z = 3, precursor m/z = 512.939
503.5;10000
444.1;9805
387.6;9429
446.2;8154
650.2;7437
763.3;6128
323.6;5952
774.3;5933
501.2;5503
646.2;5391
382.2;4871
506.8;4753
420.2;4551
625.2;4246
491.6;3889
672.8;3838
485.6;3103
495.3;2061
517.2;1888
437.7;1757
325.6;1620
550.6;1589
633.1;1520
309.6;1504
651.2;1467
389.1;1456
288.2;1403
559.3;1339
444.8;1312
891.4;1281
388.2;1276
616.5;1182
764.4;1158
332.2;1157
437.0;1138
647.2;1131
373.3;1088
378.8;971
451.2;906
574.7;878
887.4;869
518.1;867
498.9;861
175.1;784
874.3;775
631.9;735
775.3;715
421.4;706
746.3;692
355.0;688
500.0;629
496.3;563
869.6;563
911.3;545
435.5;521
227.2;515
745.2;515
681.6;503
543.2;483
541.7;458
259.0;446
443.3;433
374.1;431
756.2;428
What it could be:
1. (+304.21)-DPEQLM(+15.99)NTLR (99%)
Mods: a TMTpro tag on the N-terminus and oxidation on M6
Share of listed intensity explained: 57%
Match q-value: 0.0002
Protein: DNA-directed RNA polymerase II subunit RPB2 (Polr2b, Q8CFI7)
Residues: 579-588
Species: Mus musculus
Order taken from the database: M6-N7
Assignments:
503.5;10000 = ?
444.1;9805 = b5 2+
387.6;9429 = ?
446.2;8154 = y7 2+
650.2;7437 = y5
763.3;6128 = y6
323.6;5952 = ?
774.3;5933 = b4
501.2;5503 = ?
646.2;5391 = b3
382.2;4871 = y6 2+
506.8;4753 = p-H2O 3+
420.2;4551 = b1
625.2;4246 = b8 2+
491.6;3889 = ?
672.8;3838 = b9-H2O 2+
485.6;3103 = ?
495.3;2061 = ?
517.2;1888 = b2
437.7;1757 = ?
325.6;1620 = y5 2+
550.6;1589 = ?
633.1;1520 = ?
309.6;1504 = ?
651.2;1467 = y5 M+1
389.1;1456 = y3
288.2;1403 = y2
559.3;1339 = y9 2+
444.8;1312 = ?
891.4;1281 = y7
388.2;1276 = ?
616.5;1182 = b8-H2O 2+
764.4;1158 = y6 M+1
332.2;1157 = ?
437.0;1138 = ?
647.2;1131 = b3 M+1
373.3;1088 = ?
378.8;971 = ?
451.2;906 = ?
574.7;878 = b7 2+
887.4;869 = b5
518.1;867 = b2 M+1
498.9;861 = ?
175.1;784 = y1
874.3;775 = y7-NH3
631.9;735 = ?
775.3;715 = b4 M+1
421.4;706 = ?
746.3;692 = ?
355.0;688 = ?
500.0;629 = ?
496.3;563 = ?
869.6;563 = ?
911.3;545 = ?
435.5;521 = ?
227.2;515 = ?
745.2;515 = ?
681.6;503 = ?
543.2;483 = ?
541.7;458 = ?
259.0;446 = ?
443.3;433 = ?
374.1;431 = ?
756.2;428 = b4-H2O

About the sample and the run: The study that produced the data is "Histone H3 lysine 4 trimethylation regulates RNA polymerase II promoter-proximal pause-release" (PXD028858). The sample analysed here came from Mus musculus. Sample details: strain: E14 embryonic stem cells, DPY30-mAID; material: cells; extract: immunoprecipitate; mixed conditions: vehicle (DMSO) 0 h and auxin 8 h; anti-RNA polymerase II and IgG control pull-downs. The sample was digested using trypsin. Instrument used: Orbitrap Fusion Lumos. Fragmentation used: CID. The fragment scans are low resolution (about ±0.5 m/z).